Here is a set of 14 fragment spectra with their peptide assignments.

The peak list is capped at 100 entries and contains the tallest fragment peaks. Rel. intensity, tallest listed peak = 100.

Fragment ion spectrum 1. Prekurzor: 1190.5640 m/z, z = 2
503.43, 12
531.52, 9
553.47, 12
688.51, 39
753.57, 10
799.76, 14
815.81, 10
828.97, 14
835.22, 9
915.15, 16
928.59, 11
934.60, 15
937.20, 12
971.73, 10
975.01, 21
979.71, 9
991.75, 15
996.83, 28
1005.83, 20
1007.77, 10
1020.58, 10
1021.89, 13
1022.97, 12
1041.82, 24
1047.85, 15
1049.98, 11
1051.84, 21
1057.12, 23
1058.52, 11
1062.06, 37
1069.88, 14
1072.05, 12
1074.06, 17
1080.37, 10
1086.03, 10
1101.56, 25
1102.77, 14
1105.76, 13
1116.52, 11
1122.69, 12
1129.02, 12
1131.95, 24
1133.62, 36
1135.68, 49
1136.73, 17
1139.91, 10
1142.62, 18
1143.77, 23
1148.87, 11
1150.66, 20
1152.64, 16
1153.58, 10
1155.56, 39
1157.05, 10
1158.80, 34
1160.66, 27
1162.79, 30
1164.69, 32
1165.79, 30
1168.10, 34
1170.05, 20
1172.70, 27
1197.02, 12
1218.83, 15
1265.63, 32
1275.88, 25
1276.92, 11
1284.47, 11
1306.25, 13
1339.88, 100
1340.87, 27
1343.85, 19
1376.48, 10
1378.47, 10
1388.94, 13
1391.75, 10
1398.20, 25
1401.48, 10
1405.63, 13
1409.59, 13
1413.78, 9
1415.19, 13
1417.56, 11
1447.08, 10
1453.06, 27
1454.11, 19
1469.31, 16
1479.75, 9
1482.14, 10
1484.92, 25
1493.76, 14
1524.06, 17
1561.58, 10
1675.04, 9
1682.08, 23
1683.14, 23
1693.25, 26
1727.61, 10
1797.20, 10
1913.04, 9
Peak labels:
503.43  y4
688.51  y6
934.60  y8
991.75  y9
1135.68  y11
1339.88  y13
1453.06  y14
1524.06  y15
1682.08  y17
1797.20  y18
1105.76  y22++
928.59  b10
1041.82  b11
1447.08  b16
1675.04  b18-H2O
1136.73  y11 isotope
1340.87  y13 isotope
1454.11  y14 isotope
1683.14  y17 isotope
Candidate peptides:
- GLGLQDDGTALGM[Oxidation]GSGFVGQEQAR (prob. 0.99)
PTMs: oxidation on M13
Elemental formula: C98H158N30O37S
Monoisotopic mass: 2379.1125 Da
Explained intensity: 25%
Species: Selaginella moellendorffii

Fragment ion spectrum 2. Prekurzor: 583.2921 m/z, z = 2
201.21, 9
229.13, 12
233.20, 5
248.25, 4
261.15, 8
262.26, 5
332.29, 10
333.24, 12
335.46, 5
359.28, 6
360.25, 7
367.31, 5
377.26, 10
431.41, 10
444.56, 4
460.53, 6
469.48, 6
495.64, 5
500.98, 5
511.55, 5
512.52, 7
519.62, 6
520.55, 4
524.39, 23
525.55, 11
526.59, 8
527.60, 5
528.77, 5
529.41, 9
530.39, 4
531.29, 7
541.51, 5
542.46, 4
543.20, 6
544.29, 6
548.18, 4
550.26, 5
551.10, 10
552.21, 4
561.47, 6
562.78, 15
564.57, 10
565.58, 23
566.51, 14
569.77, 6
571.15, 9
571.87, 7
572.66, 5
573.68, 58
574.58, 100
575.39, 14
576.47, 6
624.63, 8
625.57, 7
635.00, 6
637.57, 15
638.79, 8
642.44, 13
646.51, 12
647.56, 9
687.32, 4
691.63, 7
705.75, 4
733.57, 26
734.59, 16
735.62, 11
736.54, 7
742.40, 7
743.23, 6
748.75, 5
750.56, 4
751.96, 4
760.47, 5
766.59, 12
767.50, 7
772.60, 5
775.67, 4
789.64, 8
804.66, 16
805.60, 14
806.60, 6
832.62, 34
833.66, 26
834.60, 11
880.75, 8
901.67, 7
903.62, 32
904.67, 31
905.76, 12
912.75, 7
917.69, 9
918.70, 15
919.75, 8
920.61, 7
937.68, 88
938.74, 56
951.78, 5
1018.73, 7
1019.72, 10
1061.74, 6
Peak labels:
248.25  y2
377.26  y3
524.39  y4
637.57  y5
766.59  y6
937.68  y8
529.41  b5
642.44  b6
789.64  b7
918.70  b8
1019.72  b9
772.60  b7-NH3
201.21  a2
574.58  prec-H2O++
530.39  b5 isotope
767.50  y6 isotope
919.75  b8 isotope
938.74  y8 isotope
Candidate peptides:
- DLGNEIFETK (prob. 0.99)
PTMs: none
Elemental formula: C51H80N12O19
Monoisotopic mass: 1164.5663 Da
Explained intensity: 34%

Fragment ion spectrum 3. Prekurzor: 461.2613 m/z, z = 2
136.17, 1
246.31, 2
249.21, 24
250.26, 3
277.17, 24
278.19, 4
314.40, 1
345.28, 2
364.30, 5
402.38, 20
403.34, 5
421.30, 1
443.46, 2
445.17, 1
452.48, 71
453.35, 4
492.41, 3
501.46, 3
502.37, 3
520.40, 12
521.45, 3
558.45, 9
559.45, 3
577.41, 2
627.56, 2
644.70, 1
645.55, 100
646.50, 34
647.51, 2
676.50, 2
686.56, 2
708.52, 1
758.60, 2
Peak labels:
246.31  y2
345.28  y3
402.38  y4
501.46  y5
558.45  y6
645.55  y7
758.60  y8
277.17  b2
364.30  b3
421.30  b4
520.40  b5
577.41  b6
676.50  b7
249.21  a2
492.41  a5
452.48  prec-H2O++
521.45  b5 isotope
646.50  y7 isotope
Candidate peptides:
- YLSGVGVAR (prob. 0.99)
PTMs: none
Elemental formula: C41H68N12O12
Monoisotopic mass: 920.5080 Da
Explained intensity: 90%

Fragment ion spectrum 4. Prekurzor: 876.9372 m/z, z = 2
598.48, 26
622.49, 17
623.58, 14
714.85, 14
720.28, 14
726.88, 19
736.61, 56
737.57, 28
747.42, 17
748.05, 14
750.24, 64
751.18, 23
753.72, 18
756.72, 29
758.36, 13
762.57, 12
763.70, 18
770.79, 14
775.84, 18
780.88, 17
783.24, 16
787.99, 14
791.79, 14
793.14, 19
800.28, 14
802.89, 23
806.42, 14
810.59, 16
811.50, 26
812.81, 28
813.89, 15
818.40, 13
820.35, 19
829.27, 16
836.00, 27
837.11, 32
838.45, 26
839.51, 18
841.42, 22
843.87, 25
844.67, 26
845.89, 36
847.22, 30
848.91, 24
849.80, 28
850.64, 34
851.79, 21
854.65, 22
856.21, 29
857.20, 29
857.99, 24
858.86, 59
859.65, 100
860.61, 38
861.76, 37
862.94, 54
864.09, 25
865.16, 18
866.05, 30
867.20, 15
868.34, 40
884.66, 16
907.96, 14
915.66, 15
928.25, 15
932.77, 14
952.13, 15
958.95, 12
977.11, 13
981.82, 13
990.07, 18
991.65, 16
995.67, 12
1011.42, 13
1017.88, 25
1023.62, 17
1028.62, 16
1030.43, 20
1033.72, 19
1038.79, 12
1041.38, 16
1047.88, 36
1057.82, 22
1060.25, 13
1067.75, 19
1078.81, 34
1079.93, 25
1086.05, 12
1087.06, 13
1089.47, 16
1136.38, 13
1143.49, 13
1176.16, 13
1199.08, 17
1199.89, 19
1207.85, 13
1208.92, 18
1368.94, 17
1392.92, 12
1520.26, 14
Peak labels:
622.49  y5
736.61  y6
849.80  y7
1078.81  y9
1207.85  y10
868.34  prec-H2O++
737.57  y6 isotope
1079.93  y9 isotope
Candidate peptides:
- LESTDETQLNFLQSK (prob. 0.90)
PTMs: none
Elemental formula: C75H121N19O29
Monoisotopic mass: 1751.8578 Da
Explained intensity: 11%

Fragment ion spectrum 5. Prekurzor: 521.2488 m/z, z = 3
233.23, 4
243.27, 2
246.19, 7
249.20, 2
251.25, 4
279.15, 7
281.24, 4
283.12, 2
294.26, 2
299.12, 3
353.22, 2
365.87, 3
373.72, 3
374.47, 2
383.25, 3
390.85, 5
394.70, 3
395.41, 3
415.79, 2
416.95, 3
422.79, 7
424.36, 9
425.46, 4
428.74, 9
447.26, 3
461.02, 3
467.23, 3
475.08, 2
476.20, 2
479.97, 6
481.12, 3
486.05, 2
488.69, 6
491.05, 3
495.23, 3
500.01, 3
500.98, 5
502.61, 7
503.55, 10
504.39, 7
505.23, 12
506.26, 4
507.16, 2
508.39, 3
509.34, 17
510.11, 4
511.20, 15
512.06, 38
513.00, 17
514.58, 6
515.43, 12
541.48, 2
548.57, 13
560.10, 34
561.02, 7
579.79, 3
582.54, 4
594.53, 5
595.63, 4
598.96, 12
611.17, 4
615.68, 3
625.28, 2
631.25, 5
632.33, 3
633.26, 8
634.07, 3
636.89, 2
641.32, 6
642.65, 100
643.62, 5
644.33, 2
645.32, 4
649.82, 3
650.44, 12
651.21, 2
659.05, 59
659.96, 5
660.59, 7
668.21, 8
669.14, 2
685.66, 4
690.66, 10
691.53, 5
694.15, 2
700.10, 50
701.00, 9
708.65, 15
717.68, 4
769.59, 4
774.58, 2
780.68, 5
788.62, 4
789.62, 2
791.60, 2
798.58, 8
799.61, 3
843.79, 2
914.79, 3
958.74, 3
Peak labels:
246.19  y2
641.32  y5
548.57  y9++
598.96  y10++
642.65  y11++
428.74  y11+++
700.10  y12++
279.15  b2
659.05  b11++
708.65  b12++
633.26  y11-H2O++ or a6
515.43  prec-H2O+++
Candidate peptides:
- YDSTHGIFHEEVK (prob. 0.99)
PTMs: none
Elemental formula: C70H100N18O23
Monoisotopic mass: 1560.7209 Da
Explained intensity: 39%

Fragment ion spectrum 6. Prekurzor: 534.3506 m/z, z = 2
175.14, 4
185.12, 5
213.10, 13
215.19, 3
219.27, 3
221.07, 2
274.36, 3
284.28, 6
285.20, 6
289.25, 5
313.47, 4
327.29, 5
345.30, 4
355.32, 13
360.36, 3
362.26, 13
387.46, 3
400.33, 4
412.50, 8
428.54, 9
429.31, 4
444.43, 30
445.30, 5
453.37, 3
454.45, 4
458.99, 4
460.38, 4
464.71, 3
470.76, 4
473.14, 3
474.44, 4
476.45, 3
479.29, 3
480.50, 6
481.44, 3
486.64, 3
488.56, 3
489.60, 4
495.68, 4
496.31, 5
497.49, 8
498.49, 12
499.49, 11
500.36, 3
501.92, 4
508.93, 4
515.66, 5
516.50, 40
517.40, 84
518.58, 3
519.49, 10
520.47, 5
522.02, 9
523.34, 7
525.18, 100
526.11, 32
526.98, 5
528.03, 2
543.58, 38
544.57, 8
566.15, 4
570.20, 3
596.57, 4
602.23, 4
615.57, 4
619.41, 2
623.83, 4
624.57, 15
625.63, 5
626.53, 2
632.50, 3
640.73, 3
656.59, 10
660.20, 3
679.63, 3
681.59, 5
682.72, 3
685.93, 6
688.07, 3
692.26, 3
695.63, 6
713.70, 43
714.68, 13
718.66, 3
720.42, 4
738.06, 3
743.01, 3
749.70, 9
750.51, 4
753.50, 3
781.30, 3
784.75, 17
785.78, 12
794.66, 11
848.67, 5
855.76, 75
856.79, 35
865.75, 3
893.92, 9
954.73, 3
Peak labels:
175.14  y1
274.36  y2
387.46  y3
444.43  y4
543.58  y5
656.59  y6
713.70  y7
784.75  y8
855.76  y9
428.54  y9++
954.73  y10
213.10  b2
284.28  b3
355.32  b4
412.50  b5
624.57  b7
681.59  b8
794.66  b9
893.92  b10
525.18  prec-H2O++
445.30  y4 isotope
544.57  y5 isotope
625.63  b7 isotope
682.72  b8 isotope
714.68  y7 isotope
856.79  y9 isotope
Candidate peptides:
- LVAAGIVGIVR (prob. 0.99)
PTMs: none
Elemental formula: C49H90N14O12
Monoisotopic mass: 1066.6863 Da
Explained intensity: 51%

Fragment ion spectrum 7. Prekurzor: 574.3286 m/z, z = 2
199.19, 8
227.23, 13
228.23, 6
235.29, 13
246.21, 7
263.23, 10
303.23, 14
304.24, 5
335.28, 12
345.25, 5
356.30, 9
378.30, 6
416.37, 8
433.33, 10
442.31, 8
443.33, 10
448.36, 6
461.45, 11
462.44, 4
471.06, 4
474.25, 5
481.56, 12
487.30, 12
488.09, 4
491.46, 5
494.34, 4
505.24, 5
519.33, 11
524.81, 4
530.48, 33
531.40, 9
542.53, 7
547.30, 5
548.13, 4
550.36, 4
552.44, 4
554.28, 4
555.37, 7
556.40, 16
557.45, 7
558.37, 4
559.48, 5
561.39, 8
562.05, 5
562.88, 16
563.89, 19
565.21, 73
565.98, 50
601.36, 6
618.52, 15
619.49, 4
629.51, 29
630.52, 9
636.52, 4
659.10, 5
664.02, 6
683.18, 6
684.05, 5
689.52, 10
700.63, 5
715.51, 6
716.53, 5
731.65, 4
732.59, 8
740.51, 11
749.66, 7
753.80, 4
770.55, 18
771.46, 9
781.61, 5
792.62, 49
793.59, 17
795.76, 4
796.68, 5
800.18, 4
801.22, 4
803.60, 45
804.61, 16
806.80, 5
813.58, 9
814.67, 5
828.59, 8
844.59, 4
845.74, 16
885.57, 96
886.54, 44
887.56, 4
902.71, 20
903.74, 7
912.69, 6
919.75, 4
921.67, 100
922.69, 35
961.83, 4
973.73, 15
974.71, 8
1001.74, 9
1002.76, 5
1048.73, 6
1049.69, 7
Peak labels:
303.23  y3
416.37  y4
530.48  y5
629.51  y6
792.62  y7
921.67  y8
461.45  y8++
227.23  b2
356.30  b3
519.33  b4
618.52  b5
732.59  b6
845.74  b7
902.71  b8
973.73  b9
715.51  b6-NH3
828.59  b7-NH3
491.46  a4
565.21  prec-H2O++
531.40  y5 isotope
619.49  b5 isotope
630.52  y6 isotope
793.59  y7 isotope
903.74  b8 isotope
922.69  y8 isotope
974.71  b9 isotope
Candidate peptides:
- LLEYVNIGAR (prob. 0.99)
PTMs: none
Elemental formula: C52H86N14O15
Monoisotopic mass: 1146.6397 Da
Explained intensity: 42%

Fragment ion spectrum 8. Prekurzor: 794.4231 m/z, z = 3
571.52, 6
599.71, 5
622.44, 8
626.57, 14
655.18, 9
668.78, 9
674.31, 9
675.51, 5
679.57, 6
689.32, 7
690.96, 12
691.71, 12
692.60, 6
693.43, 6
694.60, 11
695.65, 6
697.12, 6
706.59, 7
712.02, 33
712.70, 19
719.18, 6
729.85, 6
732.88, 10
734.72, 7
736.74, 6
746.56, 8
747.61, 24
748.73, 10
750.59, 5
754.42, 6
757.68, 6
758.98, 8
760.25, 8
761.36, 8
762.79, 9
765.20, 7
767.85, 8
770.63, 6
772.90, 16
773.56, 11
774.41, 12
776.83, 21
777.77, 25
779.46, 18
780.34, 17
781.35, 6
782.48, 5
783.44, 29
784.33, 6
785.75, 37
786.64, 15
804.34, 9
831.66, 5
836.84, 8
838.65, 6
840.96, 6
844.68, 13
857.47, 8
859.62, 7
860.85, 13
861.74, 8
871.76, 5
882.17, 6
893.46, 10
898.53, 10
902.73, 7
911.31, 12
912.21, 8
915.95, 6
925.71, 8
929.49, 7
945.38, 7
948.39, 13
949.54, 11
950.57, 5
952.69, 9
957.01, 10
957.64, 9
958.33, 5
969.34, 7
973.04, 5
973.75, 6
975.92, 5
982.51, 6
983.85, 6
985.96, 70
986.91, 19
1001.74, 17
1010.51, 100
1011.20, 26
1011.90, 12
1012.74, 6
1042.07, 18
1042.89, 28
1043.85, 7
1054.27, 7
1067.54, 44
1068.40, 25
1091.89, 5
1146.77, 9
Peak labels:
626.57  y11++
690.96  y12++
747.61  y13++
911.31  y16++
1010.51  y18++
1067.54  y19++
712.02  y19+++
Candidate peptides:
- TFNPTTLLLENPTTIVQDAHR (prob. 0.90)
PTMs: none
Elemental formula: C105H169N29O34
Monoisotopic mass: 2380.2387 Da
Explained intensity: 20%

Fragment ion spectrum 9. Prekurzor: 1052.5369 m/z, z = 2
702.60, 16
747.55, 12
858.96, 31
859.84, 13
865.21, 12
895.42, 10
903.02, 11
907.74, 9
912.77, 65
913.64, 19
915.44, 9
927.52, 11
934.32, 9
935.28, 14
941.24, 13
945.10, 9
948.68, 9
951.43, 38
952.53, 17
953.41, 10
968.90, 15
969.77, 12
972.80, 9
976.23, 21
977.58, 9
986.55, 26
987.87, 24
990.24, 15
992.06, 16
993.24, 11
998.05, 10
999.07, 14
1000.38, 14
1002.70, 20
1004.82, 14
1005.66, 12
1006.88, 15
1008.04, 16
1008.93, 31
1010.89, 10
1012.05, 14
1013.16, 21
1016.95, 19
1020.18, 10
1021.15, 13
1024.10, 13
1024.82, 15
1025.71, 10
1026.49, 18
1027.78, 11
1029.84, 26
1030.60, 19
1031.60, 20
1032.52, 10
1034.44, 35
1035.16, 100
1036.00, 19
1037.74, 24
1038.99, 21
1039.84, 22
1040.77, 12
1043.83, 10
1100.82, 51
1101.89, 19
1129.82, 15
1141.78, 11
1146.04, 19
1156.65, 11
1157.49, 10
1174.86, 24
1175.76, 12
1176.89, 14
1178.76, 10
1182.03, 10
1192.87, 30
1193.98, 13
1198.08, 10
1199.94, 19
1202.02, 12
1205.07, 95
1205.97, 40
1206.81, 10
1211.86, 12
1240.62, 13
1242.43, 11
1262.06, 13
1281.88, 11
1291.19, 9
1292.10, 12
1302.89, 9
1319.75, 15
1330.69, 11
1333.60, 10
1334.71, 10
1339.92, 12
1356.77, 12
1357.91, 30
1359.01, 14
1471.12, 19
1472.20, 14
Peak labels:
702.60  y6
912.77  y8
1100.82  y10
1199.94  y11
1357.91  y13
747.55  b7
1192.87  b12
1339.92  y13-H2O
913.64  y8 isotope
1101.89  y10 isotope
1193.98  b12 isotope
1359.01  y13 isotope
Candidate peptides:
- AFSDNVLGTVGMPLPETEVK (prob. 0.90)
PTMs: none
Elemental formula: C93H150N22O31S
Monoisotopic mass: 2103.0558 Da
Explained intensity: 17%
Species: Selaginella moellendorffii

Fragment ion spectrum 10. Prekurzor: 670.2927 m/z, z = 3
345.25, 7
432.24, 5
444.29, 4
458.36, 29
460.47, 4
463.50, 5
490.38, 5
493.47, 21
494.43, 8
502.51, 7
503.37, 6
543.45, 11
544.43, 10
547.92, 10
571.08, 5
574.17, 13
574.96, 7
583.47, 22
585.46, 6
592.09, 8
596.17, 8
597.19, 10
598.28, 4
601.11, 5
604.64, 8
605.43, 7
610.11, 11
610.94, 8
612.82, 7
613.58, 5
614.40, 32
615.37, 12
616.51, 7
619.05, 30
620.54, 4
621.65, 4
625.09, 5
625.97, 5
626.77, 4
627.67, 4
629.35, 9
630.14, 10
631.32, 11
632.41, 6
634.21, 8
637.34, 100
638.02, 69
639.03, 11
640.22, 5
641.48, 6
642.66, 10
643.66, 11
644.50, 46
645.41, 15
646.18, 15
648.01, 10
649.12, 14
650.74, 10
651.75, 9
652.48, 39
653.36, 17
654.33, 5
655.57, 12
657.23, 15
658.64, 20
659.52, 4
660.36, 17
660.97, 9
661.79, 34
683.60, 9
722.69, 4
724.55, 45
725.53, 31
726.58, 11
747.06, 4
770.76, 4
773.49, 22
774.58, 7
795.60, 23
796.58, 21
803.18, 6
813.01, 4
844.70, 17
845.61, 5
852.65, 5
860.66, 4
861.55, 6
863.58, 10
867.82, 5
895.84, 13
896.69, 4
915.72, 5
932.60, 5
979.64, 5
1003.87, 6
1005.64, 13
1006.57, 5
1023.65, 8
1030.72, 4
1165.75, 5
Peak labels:
644.50  y6
773.49  y7
844.70  y8
915.72  y9
1030.72  y10
979.64  b9
490.38  b9++
547.92  b10++
583.47  b11++
619.05  b12++
683.60  b13++
610.11  b12-H2O++
458.36  y9++ or y4-H2O
645.41  y6 isotope
774.58  y7 isotope
845.61  y8 isotope
Candidate peptides:
- KSDGDTEM[Oxidation]VDAAEPAAEEK (prob. 0.99)
PTMs: oxidation on M8
Elemental formula: C80H129N21O37S
Monoisotopic mass: 2007.8579 Da
Explained intensity: 20%
Species: Selaginella moellendorffii

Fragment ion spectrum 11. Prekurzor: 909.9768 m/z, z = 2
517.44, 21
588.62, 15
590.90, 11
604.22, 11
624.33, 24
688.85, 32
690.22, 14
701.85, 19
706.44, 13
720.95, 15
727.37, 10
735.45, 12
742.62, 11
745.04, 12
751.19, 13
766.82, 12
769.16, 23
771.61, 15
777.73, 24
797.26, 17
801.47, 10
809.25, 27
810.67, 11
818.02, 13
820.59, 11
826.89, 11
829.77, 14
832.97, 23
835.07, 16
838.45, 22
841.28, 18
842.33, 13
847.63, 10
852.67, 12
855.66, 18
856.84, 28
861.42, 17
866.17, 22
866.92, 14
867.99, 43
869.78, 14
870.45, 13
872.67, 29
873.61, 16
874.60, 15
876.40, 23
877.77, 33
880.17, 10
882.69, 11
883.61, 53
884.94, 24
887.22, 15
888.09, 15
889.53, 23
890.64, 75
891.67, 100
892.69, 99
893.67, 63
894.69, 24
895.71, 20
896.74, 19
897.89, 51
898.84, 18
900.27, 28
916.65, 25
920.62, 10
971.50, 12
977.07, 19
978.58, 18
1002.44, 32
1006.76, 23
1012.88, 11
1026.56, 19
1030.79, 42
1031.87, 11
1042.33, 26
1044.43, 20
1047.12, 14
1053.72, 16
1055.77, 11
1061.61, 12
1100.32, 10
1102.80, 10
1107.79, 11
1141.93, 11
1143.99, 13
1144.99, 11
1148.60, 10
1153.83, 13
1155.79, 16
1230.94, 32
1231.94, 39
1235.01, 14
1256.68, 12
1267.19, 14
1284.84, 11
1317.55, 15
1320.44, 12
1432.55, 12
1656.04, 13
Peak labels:
517.44  y4
588.62  y5
829.77  y7
916.65  y8
1030.79  y9
1143.99  y10
1230.94  y11
1231.94  b12
771.61  b8-H2O
1284.84  b13-H2O
1656.04  b16-NH3
1031.87  y9 isotope
1144.99  y10 isotope
Candidate peptides:
- LATDTSSLNSQLAQLEK (prob. 0.90)
PTMs: none
Elemental formula: C76H131N21O30
Monoisotopic mass: 1817.9371 Da
Explained intensity: 13%
Species: Selaginella moellendorffii

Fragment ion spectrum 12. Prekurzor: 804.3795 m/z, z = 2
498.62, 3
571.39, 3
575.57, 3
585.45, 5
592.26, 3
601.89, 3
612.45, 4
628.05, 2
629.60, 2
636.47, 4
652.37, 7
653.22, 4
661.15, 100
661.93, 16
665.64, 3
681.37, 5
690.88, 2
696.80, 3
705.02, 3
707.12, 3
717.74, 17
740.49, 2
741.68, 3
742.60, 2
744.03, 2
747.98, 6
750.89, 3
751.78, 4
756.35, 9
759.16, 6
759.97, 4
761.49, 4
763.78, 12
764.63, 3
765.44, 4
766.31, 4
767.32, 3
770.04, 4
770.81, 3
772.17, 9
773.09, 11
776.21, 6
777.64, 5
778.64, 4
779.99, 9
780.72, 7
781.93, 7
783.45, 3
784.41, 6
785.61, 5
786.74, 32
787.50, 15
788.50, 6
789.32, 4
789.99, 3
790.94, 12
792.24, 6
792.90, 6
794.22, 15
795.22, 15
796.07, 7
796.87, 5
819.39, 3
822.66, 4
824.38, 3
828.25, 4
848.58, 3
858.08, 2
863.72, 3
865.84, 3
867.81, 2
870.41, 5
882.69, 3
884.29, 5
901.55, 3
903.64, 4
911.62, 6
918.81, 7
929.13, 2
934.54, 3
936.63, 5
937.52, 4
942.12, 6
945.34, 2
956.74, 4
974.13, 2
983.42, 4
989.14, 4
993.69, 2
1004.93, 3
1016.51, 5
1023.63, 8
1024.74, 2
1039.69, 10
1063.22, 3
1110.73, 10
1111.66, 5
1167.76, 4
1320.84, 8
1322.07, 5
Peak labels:
636.47  y6
765.44  y7
822.66  y8
936.63  y9
1023.63  y10
1110.73  y11
1320.84  y13
661.15  y13++
717.74  y14++
498.62  b5
585.45  b6
786.74  b8
1024.74  y10 isotope
1111.66  y11 isotope
Candidate peptides:
- SSLPLSSNGESSSEAR (prob. 0.99)
PTMs: none
Elemental formula: C63H106N20O29
Monoisotopic mass: 1606.7435 Da
Explained intensity: 33%
Species: Selaginella moellendorffii

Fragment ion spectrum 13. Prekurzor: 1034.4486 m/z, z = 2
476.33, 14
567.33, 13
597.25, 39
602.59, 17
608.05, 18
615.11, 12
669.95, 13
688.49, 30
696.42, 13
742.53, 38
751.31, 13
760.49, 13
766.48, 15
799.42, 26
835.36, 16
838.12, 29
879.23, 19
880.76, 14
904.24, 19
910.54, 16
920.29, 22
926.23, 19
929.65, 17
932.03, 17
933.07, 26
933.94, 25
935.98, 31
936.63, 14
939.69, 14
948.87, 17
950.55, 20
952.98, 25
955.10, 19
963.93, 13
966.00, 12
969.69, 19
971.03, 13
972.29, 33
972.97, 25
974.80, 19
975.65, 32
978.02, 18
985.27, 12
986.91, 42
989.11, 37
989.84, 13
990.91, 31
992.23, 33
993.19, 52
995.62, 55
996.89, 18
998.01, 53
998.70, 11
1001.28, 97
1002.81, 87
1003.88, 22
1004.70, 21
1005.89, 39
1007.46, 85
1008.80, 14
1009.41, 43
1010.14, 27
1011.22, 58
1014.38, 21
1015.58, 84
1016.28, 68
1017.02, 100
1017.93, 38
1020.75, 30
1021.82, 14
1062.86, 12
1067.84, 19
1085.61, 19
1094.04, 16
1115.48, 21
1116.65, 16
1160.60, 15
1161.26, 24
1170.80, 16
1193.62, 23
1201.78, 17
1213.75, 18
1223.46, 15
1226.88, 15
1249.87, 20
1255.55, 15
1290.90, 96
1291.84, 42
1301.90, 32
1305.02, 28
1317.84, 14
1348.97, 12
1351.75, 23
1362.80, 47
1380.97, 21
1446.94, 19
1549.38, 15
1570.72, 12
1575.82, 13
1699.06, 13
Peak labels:
476.33  y4
688.49  y6
835.36  y7
1193.62  y10
597.25  y10++
990.91  y17++
1115.48  b10-NH3
1116.65  b10-NH3 isotope
Candidate peptides:
- SM[Oxidation]LETEAPQETM[Oxidation]PDTEAR (prob. 0.90)
PTMs: oxidation on M2 and oxidation on M12
Elemental formula: C82H134N22O36S2
Monoisotopic mass: 2066.8773 Da
Explained intensity: 7%

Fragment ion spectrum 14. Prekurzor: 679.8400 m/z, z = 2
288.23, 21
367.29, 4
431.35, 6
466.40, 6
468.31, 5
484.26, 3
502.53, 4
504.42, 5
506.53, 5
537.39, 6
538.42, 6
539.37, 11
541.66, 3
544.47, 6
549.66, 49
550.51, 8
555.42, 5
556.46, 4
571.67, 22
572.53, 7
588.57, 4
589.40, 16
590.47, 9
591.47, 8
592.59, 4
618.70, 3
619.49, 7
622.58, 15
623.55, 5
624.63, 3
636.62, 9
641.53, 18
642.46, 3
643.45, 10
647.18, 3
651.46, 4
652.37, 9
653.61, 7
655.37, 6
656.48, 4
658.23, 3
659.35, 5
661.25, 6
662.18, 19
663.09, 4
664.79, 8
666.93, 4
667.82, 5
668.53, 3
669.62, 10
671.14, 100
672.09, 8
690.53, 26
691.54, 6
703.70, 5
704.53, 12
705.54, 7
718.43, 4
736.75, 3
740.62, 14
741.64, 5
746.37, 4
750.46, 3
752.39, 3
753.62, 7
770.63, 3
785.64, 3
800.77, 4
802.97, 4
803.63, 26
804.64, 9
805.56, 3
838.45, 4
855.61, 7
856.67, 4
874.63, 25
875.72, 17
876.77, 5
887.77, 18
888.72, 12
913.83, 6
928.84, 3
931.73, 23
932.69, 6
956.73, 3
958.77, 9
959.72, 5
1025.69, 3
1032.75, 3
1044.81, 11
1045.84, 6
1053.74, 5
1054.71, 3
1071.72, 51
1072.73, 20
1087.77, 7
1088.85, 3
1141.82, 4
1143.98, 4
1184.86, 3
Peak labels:
288.23  y2
504.42  y4
641.53  y5
740.62  y6
887.77  y7
958.77  y8
1087.77  y9
622.58  y11++
619.49  b6
718.43  b7
855.61  b8
956.73  b9
1071.72  b10
1184.86  b11
1053.74  b10-H2O
690.53  a7
671.14  prec-H2O++
642.46  y5 isotope
741.64  y6 isotope
856.67  b8 isotope
888.72  y7 isotope
959.72  y8 isotope
1054.71  b10-H2O isotope
1072.73  b10 isotope
1088.85  y9 isotope
Candidate peptides:
- DGVEAFVHTDIR (prob. 0.99)
PTMs: none
Elemental formula: C59H91N17O20
Monoisotopic mass: 1357.6626 Da
Explained intensity: 39%

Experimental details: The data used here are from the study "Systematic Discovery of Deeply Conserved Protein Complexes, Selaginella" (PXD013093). The sample analysed here came from Selaginella moellendorffii. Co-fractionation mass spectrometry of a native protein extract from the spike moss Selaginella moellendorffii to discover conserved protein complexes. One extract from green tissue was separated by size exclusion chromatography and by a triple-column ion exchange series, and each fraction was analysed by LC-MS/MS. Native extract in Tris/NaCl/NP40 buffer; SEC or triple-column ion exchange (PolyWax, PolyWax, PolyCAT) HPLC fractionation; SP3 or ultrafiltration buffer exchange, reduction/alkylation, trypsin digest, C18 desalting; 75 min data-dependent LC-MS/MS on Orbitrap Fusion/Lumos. The proteins underwent trypsin digestion. Recorded on Orbitrap Fusion Lumos. Fragment m/z values are accurate only to about 0.5.